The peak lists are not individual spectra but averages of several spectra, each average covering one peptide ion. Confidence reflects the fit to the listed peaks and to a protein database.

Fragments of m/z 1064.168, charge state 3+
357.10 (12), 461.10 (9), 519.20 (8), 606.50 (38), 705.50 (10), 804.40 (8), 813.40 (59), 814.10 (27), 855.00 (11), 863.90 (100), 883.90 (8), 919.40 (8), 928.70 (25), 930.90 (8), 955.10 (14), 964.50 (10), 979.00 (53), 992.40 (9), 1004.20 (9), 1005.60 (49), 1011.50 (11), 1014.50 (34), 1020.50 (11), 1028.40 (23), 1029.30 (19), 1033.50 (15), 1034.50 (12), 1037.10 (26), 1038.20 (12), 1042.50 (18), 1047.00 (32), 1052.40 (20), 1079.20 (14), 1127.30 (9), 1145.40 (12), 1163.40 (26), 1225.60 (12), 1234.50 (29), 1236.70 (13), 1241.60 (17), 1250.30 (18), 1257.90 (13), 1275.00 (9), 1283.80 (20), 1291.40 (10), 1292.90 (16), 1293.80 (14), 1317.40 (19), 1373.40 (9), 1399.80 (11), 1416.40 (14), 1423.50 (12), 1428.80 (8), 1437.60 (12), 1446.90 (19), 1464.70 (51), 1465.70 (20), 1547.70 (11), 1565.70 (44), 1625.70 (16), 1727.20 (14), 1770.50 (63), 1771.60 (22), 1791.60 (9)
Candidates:
1. ISVEYVDDLEATETPESIM(+15.99)M(+15.99)SLVSGDLSK: probable
Formula: C135H220N30O54S2
Calculated monoisotopic mass: 3189.4833 Da
Bond coverage: 11 of 28
Protein: Eukaryotic translation initiation factor 3 subunit A (tif32, O74760)
Residues: 112-140
Order taken from the database: I1-L9, P15-E16, S17-M19, M20-L22, G25-K29
Ions assigned:
357.10 12 none
461.10 9 none
519.20 8 y5
606.50 38 y6
705.50 10 y7
804.40 8 y15-H2O++
813.40 59 y15++
814.10 27 none
855.00 11 y16-H2O++
863.90 100 y16++
883.90 8 none
919.40 8 y17-H2O++
928.70 25 y17++
930.90 8 b17-H2O++
955.10 14 none
964.50 10 none
979.00 53 y18++
992.40 9 none
1004.20 9 none
1005.60 49 y19-H2O++
1011.50 11 none
1014.50 34 y19++
1020.50 11 none
1028.40 23 none
1029.30 19 none
1033.50 15 none
1034.50 12 none
1037.10 26 none
1038.20 12 none
1042.50 18 none
1047.00 32 none
1052.40 20 y10
1079.20 14 y20++
1127.30 9 none
1145.40 12 b10-H2O
1163.40 26 b10
1225.60 12 none
1234.50 29 b11
1236.70 13 none
1241.60 17 y23-H2O++
1250.30 18 none
1257.90 13 none
1275.00 9 none
1283.80 20 none
1291.40 10 none
1292.90 16 b23++
1293.80 14 none
1317.40 19 none
1373.40 9 none
1399.80 11 y13
1416.40 14 none
1423.50 12 none
1428.80 8 none
1437.60 12 none
1446.90 19 none
1464.70 51 b13
1465.70 20 b13 isotope
1547.70 11 b14-H2O
1565.70 44 b14
1625.70 16 y15
1727.20 14 none
1770.50 63 none
1771.60 22 none
1791.60 9 b16

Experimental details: In terms of species, the sample is from Schizosaccharomyces pombe. The fragmentation method was CID. Fragments were measured at unit resolution, so match them within 0.5 m/z.